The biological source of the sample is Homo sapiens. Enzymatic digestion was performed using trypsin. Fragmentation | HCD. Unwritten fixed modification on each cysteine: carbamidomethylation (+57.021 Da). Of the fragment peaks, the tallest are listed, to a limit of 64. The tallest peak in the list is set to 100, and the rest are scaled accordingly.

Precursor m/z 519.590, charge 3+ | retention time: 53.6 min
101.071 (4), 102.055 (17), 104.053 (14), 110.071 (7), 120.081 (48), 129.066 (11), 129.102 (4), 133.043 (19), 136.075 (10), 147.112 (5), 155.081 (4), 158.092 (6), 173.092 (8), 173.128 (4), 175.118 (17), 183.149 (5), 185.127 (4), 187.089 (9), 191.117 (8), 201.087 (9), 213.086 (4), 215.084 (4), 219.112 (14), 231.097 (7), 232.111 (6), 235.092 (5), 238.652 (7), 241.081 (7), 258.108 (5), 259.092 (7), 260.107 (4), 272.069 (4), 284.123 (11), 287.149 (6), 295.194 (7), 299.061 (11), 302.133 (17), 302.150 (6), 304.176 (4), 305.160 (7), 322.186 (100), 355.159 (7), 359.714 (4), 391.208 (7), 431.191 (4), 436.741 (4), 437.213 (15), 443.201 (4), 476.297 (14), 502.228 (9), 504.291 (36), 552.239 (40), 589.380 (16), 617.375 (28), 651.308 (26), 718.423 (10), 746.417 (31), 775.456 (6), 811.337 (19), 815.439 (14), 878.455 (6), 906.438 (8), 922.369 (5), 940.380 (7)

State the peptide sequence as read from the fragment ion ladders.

A precursor at m/z 519.590 with charge 3+ means a neutral mass of 1555.748 Da.

The y series goes from the C-terminus, and its starting value is water plus a proton (19.018):
y1 175.118: +156.100 = R
y2 322.186: +147.068 = F
y3 437.213: +115.027 = D
y4 552.239: +115.026 = D
y5 651.308: +99.069 = V
y6 811.337: +160.029 = C(+57.02)
y7 940.380: +129.043 = E
Gap from the last y ion to MH+: 616.38 = an open gap

b ions in order from the N-terminus, measured from a proton (1.007):
b2 304.176: +303.169 = possibly F + R (order not shown)
b3 391.208: +87.032 = S
b4 504.291: +113.083 = L/I
b5 617.375: +113.084 = L/I
b6 746.417: +129.042 = E

So far the sequence reads <303.169>SLLECVDDFR, with masses in place of the unread parts. L = Leu or Ile.

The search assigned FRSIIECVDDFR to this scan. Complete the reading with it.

303.169 = FR (calculated 303.170)
Calculated mass 1555.745 Da; observed 1555.748 Da.

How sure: 0.90
Identified fragments: y2 (322.186); F immonium (120.081); y4 (552.239); b4 (504.291); b6 (746.417); b5 (617.375); y5 (651.308); y6 (811.337); C(cam) immonium (133.043); E immonium (102.055); y1 (175.118); a5 (589.380); y3 (437.213); a4 (476.297); y3^2 (219.112); a6 (718.423); int. IECV (502.228); b3 (391.208); y2-17 (305.160); y7 (940.380); y1-17 (158.092); int. CV-28 (232.111); b2-17 (287.149); y7-18 (922.369); int. CV (260.107); b2 (304.176)